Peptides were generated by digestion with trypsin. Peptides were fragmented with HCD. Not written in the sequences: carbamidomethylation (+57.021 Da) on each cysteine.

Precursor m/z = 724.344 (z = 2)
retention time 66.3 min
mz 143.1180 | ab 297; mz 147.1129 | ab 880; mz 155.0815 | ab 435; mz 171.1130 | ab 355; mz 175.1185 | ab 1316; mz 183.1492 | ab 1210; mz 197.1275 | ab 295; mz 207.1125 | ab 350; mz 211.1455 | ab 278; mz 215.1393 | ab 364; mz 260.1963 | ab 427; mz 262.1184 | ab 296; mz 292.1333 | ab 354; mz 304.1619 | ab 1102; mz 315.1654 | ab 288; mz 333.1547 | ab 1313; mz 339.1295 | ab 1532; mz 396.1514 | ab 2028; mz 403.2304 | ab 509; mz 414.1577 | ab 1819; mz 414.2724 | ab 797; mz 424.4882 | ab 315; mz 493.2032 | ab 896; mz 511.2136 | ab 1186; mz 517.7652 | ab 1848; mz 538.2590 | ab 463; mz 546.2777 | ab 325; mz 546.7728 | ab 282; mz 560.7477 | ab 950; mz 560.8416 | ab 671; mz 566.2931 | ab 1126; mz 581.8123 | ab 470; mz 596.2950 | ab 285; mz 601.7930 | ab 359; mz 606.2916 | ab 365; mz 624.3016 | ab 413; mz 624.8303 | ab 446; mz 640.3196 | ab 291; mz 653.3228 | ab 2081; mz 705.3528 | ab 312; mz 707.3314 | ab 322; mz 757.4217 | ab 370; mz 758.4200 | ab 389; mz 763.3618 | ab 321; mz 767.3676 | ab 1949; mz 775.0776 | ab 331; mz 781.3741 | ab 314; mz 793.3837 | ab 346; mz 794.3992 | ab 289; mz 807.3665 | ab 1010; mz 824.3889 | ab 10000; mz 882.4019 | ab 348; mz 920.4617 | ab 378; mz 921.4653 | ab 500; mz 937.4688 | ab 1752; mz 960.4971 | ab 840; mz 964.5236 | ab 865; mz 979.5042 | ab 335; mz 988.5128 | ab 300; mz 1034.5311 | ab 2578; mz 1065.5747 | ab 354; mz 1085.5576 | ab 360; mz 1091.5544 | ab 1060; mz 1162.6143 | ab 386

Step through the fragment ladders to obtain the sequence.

For precursor m/z 724.344 and charge 2+: neutral mass 1446.673 Da.

y ions, from the C-terminus, starting at water plus a proton (19.018):
y1 175.1185: +156.1007 = R
y2 304.1619: +129.0434 = E
y3 403.2304: +99.0685 = V
y4 566.2931: +163.0627 = Y
y5 653.3228: +87.0297 = S
y6 767.3676: +114.0448 = N
y7 824.3889: +57.0213 = G
y8 937.4688: +113.0799 = L/I
y9 1034.5311: +97.0623 = P
y10 1091.5544: +57.0233 = G
Final y -> MH+: 356.13 = an open gap

The b ions, taken from the N-terminus, build up from a proton (1.007):
b(n) 414.1577: +413.1504 = an open gap
b(n) 511.2136: +97.0559 = P
b(n) 624.3016: +113.0880 = L/I
b(n) 882.4019: +258.1003 = possibly E + E

Putting the steps together: [gap 356.13]GPLGNSYVER. This is not a full sequence. L is written for L/I.

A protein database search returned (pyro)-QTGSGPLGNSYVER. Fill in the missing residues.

The gap of 356.13 is (pyro)-QTGS, calculated 356.133.
Its calculated mass is 1446.674 Da, and the precursor gives 1446.673.

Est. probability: 99%
Assigned peaks: 143.12 -> int(LG-28); 155.08 -> int(GP); 171.11 -> int(LG); 175.12 -> y1; 183.15 -> int(PL-28); 211.15 -> int(PL); 304.16 -> y2; 339.13 -> b4-18; 396.15 -> b5-18; 403.23 -> y3; 414.16 -> b5; 493.20 -> b6-18; 511.21 -> b6; 517.77 -> y9^2+; 546.28 -> y10^2+; 566.29 -> y4; 606.29 -> b7-18; 624.30 -> b7; 653.32 -> y5; 767.37 -> y6; 807.37 -> y7-17; 824.39 -> y7; 882.40 -> b10; 937.47 -> y8; 1034.53 -> y9; 1091.55 -> y10